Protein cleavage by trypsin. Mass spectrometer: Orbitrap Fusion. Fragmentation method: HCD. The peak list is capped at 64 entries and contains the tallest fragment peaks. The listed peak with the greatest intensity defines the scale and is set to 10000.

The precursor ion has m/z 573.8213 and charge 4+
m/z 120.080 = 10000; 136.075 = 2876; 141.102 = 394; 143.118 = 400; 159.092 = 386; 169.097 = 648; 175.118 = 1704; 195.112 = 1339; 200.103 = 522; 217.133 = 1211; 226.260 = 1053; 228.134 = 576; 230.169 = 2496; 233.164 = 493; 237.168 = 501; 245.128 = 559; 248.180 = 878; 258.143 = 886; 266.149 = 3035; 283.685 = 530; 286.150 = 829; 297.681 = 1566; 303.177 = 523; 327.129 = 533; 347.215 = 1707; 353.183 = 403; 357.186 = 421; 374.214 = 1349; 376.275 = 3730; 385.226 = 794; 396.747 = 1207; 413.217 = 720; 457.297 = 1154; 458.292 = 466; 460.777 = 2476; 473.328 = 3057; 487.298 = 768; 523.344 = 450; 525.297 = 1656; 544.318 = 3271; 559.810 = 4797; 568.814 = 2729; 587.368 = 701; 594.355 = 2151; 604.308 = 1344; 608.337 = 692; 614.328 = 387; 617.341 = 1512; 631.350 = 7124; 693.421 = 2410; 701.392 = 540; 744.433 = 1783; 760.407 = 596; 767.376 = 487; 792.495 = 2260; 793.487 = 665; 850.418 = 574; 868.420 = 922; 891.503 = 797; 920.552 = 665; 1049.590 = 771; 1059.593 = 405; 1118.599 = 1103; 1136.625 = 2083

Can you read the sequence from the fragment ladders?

The precursor's neutral mass is 2291.256 Da, given m/z 573.8213 and charge 4+.

y series (read from the C-terminus; start 19.018, water plus a proton):
y1 175.118: +156.100 = R
y2 303.177: +128.059 = Q
y3 374.214: +71.037 = A
y4 487.298: +113.084 = L/I
y5 544.318: +57.020 = G
y6 631.350: +87.032 = S
y7 744.433: +113.083 = L/I
y8 891.503: +147.070 = F
y10 1059.593: +168.090 = perhaps A + P (order unknown)
Delta mass, final y ion to intact peptide (MH+): 1232.67 = an unresolved gap

In the b series, reading runs from the N-terminus and begins at a proton (1.007):
b2 457.297: +456.290 = perhaps A + R, or L/I + N, or Q + V, after taking off the terminal +229.16 (order unknown)
b3 594.355: +137.058 = H
b4 693.421: +99.066 = V
b5 792.495: +99.074 = V
b6 920.552: +128.057 = Q
b7 1049.590: +129.038 = E
b8 1136.625: +87.035 = S

Across the two ladders, b 1136.625 to the complement of y 1059.593: 97.05 = P

These singly charged ions give only part of the sequence: {456.290}HVVQESP{168.090}FLSGLAQR. Mass does not tell L from I, so L stands for either.

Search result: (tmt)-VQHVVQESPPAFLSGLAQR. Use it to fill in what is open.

- (tmt)-VQ: calculated 456.290, observed 456.290
- PA: calculated 168.090, observed 168.090
Peptide mass: 2291.259 Da (calculated).

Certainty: confident, 99%
Fragment annotation:
Imm-F 120.08
int(PA-CO) 141.10
int(PA) 169.10
y1 175.12
int(PP) 195.11
int(AQ) 200.10
int(VQ) 228.13
intact tag 230.17
int(LSG) 258.14
int(PPA) 266.15
y2-NH3 286.15
b3++ 297.68
y2 303.18
b4++ 347.22
int(SPPA) 353.18
y3-NH3 357.19
y3 374.21
b5++ 396.75
int(PPAF) 413.22
b2 457.30
b6++ 460.78
y4 487.30
b7++ 525.30
y5 544.32
b8-H2O++ 559.81
b8++ 568.81
b3 594.36
b9-H2O++ 608.34
y6-NH3 614.33
b9++ 617.34
y6 631.35
b4 693.42
b11++ 701.39
y7 744.43
b5 792.50
y8 891.50
b6 920.55
b7 1049.59
y10 1059.59
b8 1136.63